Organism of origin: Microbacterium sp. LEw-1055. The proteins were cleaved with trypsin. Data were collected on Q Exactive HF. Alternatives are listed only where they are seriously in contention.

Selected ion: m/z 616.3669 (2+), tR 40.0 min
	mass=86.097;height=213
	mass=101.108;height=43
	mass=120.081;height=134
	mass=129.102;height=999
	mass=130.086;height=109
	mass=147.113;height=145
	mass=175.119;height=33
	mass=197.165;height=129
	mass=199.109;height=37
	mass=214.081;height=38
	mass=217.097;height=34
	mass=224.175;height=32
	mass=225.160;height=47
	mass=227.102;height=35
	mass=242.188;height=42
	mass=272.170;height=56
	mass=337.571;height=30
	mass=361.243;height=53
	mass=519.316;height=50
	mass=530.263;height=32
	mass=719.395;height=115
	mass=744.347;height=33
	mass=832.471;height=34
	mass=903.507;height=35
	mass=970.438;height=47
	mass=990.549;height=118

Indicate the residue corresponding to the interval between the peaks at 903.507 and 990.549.
The two peaks differ by 87.042; this matches serine (S), residue mass 87.032.

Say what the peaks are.
147.113 [y1]; 361.243 [y3]; 519.316 [y5]; 719.395 [y7]; 832.471 [y8]; 903.507 [y9]; 990.549 [y10]; 242.188 [b2]; 129.102 [y1-H2O]; 130.086 [y1-NH3]; 224.175 [b2-H2O]; 225.160 [b2-NH3]; 101.108 [a1]; 86.097 [Imm-L/I]

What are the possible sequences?
KLSAIAESATLK
Estimated probability: 0.99

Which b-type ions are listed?
b2.

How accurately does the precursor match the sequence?
From the calculated m/z, 616.3665, an error of +0.7 ppm follows.

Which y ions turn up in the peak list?
y1, y3, y5, y7, y8, y9 and y10.